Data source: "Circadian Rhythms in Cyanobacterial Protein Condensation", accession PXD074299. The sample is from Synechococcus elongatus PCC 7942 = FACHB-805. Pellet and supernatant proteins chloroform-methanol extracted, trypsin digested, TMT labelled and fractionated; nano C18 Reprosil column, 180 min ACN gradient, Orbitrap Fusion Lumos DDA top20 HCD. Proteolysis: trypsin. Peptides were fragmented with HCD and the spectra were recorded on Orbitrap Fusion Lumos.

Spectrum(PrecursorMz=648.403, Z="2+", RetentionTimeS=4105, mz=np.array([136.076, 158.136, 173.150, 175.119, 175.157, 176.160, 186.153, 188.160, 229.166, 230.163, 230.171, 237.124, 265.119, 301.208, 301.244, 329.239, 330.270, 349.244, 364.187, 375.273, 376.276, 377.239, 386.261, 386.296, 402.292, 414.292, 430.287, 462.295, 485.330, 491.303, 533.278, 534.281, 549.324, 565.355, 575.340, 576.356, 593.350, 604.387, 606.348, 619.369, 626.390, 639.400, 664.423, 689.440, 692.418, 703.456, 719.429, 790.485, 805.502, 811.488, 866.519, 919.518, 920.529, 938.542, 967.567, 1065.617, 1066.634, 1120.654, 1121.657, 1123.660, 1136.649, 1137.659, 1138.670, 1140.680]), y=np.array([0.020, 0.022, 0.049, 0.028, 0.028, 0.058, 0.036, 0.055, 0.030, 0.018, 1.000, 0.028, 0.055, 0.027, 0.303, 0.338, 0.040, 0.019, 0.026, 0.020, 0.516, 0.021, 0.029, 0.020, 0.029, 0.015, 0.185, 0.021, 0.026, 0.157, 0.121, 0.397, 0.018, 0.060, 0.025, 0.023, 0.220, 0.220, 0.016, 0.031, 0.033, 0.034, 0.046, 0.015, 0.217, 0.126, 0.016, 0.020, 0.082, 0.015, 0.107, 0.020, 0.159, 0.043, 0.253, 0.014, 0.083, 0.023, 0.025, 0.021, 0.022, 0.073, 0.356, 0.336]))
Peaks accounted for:
- cleaved tag, 230.171
- y1, 376.276
- b1, 329.239
- a1, 301.244
- y6, 967.567
- y3, 604.387
- b3, 593.350
- b4, 692.418
- b2, 430.287
- b6, 920.529
- y2, 491.303
- y4, 703.456
- y5, 866.519
- b5, 805.502
- a3, 565.355
- int. TY, 265.119
- a4, 664.423
- precursor-18^2, 639.400
- a2, 402.292
- int. TY-28, 237.124
- int. TYV, 364.187
- b3-18, 575.340
- imm. Y, 136.076
Peptide: [TMT6plex]-VTYVIDK[TMT6plex] (99%)
Modified residues: a TMT 6/10/11-plex tag on the N-terminus and a TMT 6/10/11-plex tag on K7
Chemical formula: C55[13C]8H104N10[15N]2O16
Calculated monoisotopic mass: 1294.7902 Da
Explained intensity: 65%
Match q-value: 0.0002
Protein: thioredoxin-dependent peroxiredoxin (Synpcc7942_1942, Q31LU7)
Protein positions: 116-122
Organism: Synechococcus elongatus
Observed mass: 1294.791 Da
Order not shown by the fragments: none
Probably co-isolated: [TMT6plex]-FQTLAEK[TMT6plex], charge 2, m/z 647.89; its peaks: y3 576.356, b3 606.348, y4 689.440, b4 719.429, y5 790.485, b6 919.518